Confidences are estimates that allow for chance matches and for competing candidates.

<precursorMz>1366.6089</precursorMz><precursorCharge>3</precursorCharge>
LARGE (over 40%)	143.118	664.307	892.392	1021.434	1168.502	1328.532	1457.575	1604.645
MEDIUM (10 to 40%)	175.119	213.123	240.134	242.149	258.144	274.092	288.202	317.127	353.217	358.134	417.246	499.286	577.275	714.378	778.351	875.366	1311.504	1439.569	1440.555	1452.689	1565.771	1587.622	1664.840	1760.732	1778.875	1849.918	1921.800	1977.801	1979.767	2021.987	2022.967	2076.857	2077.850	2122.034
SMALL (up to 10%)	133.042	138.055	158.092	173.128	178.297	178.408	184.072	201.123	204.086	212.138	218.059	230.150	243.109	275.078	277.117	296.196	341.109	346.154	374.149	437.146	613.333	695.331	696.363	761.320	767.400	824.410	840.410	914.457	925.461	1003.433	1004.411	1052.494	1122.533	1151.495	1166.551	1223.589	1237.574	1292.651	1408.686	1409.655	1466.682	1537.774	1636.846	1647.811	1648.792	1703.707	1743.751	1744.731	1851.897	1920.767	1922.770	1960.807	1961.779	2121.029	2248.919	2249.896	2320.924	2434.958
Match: [Carbamidomethyl]-LSLQNTAEIQHC[Carbamidomethyl]LVNAGDVGC[Carbamidomethyl]GVFEC[Carbamidomethyl]FENNSC[Carbamidomethyl]EIR
Confidence in the match: about even, 50%
Peaks accounted for:
m/z 1604.645: y12
m/z 1328.532: y10
m/z 892.392: y7
m/z 143.118: a1
m/z 1457.575: y11
m/z 1168.502: y9
m/z 1021.434: y8
m/z 664.307: y5
m/z 778.351: y6
m/z 240.134: b2-H2O
m/z 1664.840: b14
m/z 175.119: y1
m/z 288.202: y2
m/z 1760.732: y14
m/z 1977.801: y16
m/z 577.275: y4
m/z 1565.771: b13
m/z 353.217: b3-H2O
m/z 258.144: b2
m/z 2077.850: y17 isotope
m/z 1587.622: y12-NH3
m/z 1778.875: b15
m/z 242.149: LQ internal
m/z 1452.689: b12
m/z 358.134: ENN internal
m/z 1849.918: b16
m/z 417.246: y3
m/z 1440.555: y11-NH3
m/z 317.127: VGC[Carbamidomethyl] internal
m/z 1311.504: y10-NH3
m/z 499.286: b4
m/z 2122.034: b19 isotope
m/z 2076.857: y17
m/z 714.378: b6
m/z 1439.569: y11-H2O
m/z 875.366: y7-NH3
m/z 914.457: b8
m/z 437.146: FEC[Carbamidomethyl] internal
m/z 374.149: VGC[Carbamidomethyl]G internal
m/z 696.363: b6-H2O
m/z 1703.707: y13
m/z 201.123: SL internal
m/z 1920.767: y15
m/z 158.092: y1-NH3
m/z 218.059: GC[Carbamidomethyl] internal
m/z 761.320: y6-NH3
m/z 2121.029: b19
m/z 1647.811: b14-NH3
m/z 275.078: GC[Carbamidomethyl]G internal
m/z 1003.433: y8-H2O
m/z 1004.411: y8-NH3
m/z 277.117: FE internal
m/z 173.128: SL-CO internal
m/z 767.400: b7-H2O
m/z 1292.651: b11
m/z 613.333: b5
m/z 1636.846: a14
m/z 230.150: a2
m/z 243.109: QN internal
m/z 1537.774: a13
m/z 2248.919: y19
m/z 925.461: b16 2+
m/z 133.042: C(cam) immonium
m/z 824.410: b14-NH3 2+

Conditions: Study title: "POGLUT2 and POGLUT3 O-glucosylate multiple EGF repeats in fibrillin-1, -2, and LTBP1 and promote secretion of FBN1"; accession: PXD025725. The sample derives from Homo sapiens. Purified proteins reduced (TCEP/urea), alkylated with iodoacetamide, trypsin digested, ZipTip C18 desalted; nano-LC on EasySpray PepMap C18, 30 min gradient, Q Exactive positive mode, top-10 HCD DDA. Sample conditions: strain: HEK293T; material: recombinant protein purified from conditioned medium; genotype: wild type; protein: FBN1 N-terminal fragment. Protease: trypsin. Acquisition details: instrument Q Exactive, fragmentation HCD.